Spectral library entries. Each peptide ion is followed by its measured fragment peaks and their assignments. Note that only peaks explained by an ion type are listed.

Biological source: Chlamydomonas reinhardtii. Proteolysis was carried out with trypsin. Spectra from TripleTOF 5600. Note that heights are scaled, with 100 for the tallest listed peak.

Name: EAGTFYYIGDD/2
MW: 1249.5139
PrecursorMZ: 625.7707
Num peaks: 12
134.0447 100 y1
136.0748 50 imm Y
231.0626 25 y2-H2O
249.0698 75 y2
306.0898 75 y3
341.1477 75 b4-H2O
419.1692 50 y4
488.2168 75 b5-H2O
582.2369 50 y5
651.2770 50 b6-H2O
927.4128 50 b8-H2O
945.4283 50 b8
Confidence: very high

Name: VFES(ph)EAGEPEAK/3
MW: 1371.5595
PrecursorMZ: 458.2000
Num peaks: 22
102.0549 11 imm E
147.1117 15 y1
199.1097 15 int EP-CO
209.0935 8 int EP-H2O
218.1489 34 y2
222.6275 38 y4 2+
227.1062 23 int EP
247.1460 15 b2
298.1420 34 int PEA
329.1821 8 y3-H2O
347.1954 8 y3
444.2446 100 y4
445.2076 8 b4-H3PO4
555.2747 8 y5-H2O
573.2942 8 y5
574.2518 34 b5-H3PO4
612.2997 8 y6-H2O
630.3126 34 y6
645.2927 15 b6-H3PO4
672.2311 8 b5
701.3514 8 y7
702.3082 23 b7-H3PO4
Confidence: very high